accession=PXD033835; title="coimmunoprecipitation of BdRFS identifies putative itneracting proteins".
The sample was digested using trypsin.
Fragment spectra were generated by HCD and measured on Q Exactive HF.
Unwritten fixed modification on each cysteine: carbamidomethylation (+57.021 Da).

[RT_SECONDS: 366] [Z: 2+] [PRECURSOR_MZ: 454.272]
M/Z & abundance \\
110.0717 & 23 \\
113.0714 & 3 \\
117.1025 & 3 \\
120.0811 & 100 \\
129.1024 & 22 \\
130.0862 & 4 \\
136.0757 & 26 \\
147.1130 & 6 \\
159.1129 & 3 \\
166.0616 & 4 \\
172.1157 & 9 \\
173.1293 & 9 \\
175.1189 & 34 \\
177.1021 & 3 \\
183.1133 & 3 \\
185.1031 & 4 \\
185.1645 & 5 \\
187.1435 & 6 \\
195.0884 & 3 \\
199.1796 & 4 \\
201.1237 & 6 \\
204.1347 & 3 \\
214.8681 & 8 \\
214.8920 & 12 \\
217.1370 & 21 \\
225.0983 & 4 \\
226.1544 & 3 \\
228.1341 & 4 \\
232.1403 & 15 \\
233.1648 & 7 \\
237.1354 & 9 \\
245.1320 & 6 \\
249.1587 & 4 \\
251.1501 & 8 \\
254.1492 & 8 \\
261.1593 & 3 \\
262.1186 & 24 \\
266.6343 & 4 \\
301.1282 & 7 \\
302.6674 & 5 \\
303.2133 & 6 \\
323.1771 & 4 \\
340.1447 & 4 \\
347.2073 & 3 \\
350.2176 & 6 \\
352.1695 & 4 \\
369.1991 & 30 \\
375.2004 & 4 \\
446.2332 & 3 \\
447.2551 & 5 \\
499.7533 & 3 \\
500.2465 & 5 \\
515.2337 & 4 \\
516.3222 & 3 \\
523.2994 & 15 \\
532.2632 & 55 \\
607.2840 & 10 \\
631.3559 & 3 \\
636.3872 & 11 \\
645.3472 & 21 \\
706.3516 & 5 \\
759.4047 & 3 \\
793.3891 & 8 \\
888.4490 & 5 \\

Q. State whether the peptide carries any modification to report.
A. No, none.

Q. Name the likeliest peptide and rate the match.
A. GTILGYKR, probability 0.98

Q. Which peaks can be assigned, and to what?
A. 175.1189 y1; 303.2133 y2; 523.2994 y4; 636.3872 y5; 254.1492 b3-H2O; 136.0757 immonium Y
Apparently also in the isolation window: GGFLYHGR, 2+, precursor 453.73. Ions: 232.1403 y2; 262.1186 b3; 369.1991 y3; 375.2004 b4; 532.2632 y4; 645.3472 y5